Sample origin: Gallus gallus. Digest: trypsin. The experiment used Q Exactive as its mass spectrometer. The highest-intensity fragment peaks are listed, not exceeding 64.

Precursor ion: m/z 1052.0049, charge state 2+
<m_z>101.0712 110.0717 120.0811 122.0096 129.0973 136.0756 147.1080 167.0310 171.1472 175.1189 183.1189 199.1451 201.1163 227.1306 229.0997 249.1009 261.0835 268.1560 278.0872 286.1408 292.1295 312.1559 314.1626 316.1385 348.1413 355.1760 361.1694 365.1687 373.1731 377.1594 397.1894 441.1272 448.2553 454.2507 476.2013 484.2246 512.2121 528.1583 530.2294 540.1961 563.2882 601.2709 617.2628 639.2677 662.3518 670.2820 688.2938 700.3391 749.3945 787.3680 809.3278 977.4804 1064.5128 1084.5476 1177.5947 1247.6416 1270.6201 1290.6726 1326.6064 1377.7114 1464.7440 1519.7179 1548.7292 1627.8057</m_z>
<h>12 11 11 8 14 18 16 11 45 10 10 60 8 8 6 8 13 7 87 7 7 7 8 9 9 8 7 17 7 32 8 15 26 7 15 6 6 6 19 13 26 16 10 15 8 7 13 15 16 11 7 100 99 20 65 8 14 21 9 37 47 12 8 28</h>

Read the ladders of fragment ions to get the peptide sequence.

The neutral mass is 2101.995 Da for the 2+ precursor at m/z 1052.0049.

The y ions, taken from the C-terminus, build up from water plus a proton (19.018):
y(n) 448.2553: +429.2375 = an unread stretch
y(n) 563.2882: +115.0329 = D
y(n) 662.3518: +99.0636 = V
y(n) 749.3945: +87.0427 = S
y(n) 977.4804: +228.0859 = a gap that fits M + P, or N + N (order open)
y(n) 1064.5128: +87.0324 = S
y(n) 1177.5947: +113.0819 = L/I
y(n) 1290.6726: +113.0779 = L/I
y(n) 1377.7114: +87.0388 = S
y(n) 1464.7440: +87.0326 = S
y(n) 1627.8057: +163.0617 = Y
MH+ exceeds the last y ion by 475.20, corresponding to an unread stretch

b ions, from the N-terminus, starting at a proton (1.007):
b2 199.1451: +198.1378 = maybe V + V
b3 348.1413: +148.9962 = C(+45.99)
b4 476.2013: +128.0600 = Q
b5 639.2677: +163.0664 = Y

These singly charged ions give only part of the sequence: [198.1378 Da]C[Methylthio]QYSSLLS[228.0859 Da]SVD[429.2375 Da]. L is written for L/I.

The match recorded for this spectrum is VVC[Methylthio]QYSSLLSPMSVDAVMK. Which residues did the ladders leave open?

VV accounts for the 198.1378 gap (calc. 198.137).
PM accounts for the 228.0859 gap (calc. 228.093).
AVMK accounts for the 429.2375 gap (calc. 429.241).
Total: 2101.992 Da calculated, 2101.995 Da from the precursor.

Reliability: very strong
Peak annotations:
101.0712	Imm-Q
136.0756	Imm-Y
171.1472	a2
199.1451	b2
229.0997	int(PM)
286.1408	int(VDA)
292.1295	int(QY)
348.1413	b3
373.1731	int(SVDA)
441.1272	int(C[Methylthio]QY)
448.2553	y4
476.2013	b4
528.1583	int(C[Methylthio]QYS)
530.2294	int(PMSVD)
540.1961	int(VC[Methylthio]QY)
563.2882	y5
639.2677	b5
662.3518	y6
749.3945	y7
977.4804	y9
1064.5128	y10
1177.5947	y11
1290.6726	y12
1377.7114	y13
1464.7440	y14
1627.8057	y15